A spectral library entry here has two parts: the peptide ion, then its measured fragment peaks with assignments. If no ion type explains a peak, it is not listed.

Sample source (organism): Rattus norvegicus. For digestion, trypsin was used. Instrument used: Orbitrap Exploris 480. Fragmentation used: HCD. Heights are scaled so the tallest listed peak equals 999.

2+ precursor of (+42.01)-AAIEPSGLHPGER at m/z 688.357
110.07/34 [imm(H)]
185.13/51 [internal-AI]
215.14/24 [internal-IE-CO]
243.13/55 [internal-IE]
270.18/193 [a3]
284.12/41 [internal-PGE]
298.18/370 [b3]
314.17/46 [internal-AIE]
361.18/24 [y3]
427.22/87 [b4]
458.24/259 [y4]
475.25/435 [y9(2+)]
492.26/45 [internal-PSGLH]
530.76/151 [y10-H2O(2+)]
539.77/54 [y10(2+)]
595.29/101 [y5]
596.31/51 [y11(2+)]
631.83/26 [y12(2+)]
679.34/42 [p-H2O(2+)]
765.40/43 [y7]
852.43/75 [y8]
918.46/43 [b9]
931.48/30 [y9-H2O]
932.47/34 [y9-NH3]
949.48/999 [y9]
1060.52/44 [y10-H2O]
1078.53/319 [y10]
1191.60/29 [y11]
Probability: 99%

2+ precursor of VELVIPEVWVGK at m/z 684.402
129.10/123 [y1-H2O]
147.11/162 [y1]
159.09/162 [imm(W)]
187.11/118 [y2-NH3]
201.12/318 [a2]
204.13/92 [y2]
229.12/737 [b2]
326.17/133 [internal-PEV]
342.20/702 [b3]
413.27/132 [a4]
441.28/416 [b4]
455.28/100 [internal-ELVI]
489.28/120 [y4]
611.32/125 [internal-PEVWV]
814.44/999 [y7]
927.53/405 [y8]
1139.67/147 [y10]
Probability: 99%

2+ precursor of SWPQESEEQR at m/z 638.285
159.09/157 [imm(W)]
175.12/33 [y1]
198.12/45 [internal-PQ-CO]
226.12/174 [internal-PQ]
246.12/271 [a2]
274.12/189 [b2]
303.18/65 [y2]
355.16/54 [internal-PQE]
432.22/33 [y3]
444.19/25 [y7-H2O(2+)]
492.72/25 [y8-H2O(2+)]
493.22/211 [y8-NH3(2+)]
501.73/999 [y8(2+)]
648.29/108 [y5]
777.34/290 [y6]
905.39/142 [y7]
1002.45/669 [y8]
Probability: 99%

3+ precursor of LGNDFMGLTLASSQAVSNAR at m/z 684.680
120.08/447 [imm(F)]
143.12/123 [a2]
171.11/166 [b2]
175.12/192 [y1]
187.11/232 [internal-VS]
187.14/138 [internal-LT-CO]
215.14/158 [internal-LT]
216.10/126 [internal-SQ]
360.20/119 [y3]
364.20/93 [y7-H2O(2+)]
400.18/102 [b4]
447.23/640 [y4]
546.30/824 [y5]
617.34/999 [y6]
728.37/101 [y7-NH3]
735.32/89 [b7]
745.40/423 [y7]
831.36/98 [b8-NH3]
832.43/347 [y8]
848.40/121 [b8]
919.46/641 [y9]
931.43/384 [b9-H2O]
949.44/239 [b9]
990.49/401 [y10]
1044.52/106 [b10-H2O]
1062.52/89 [b10]
Probability: 99%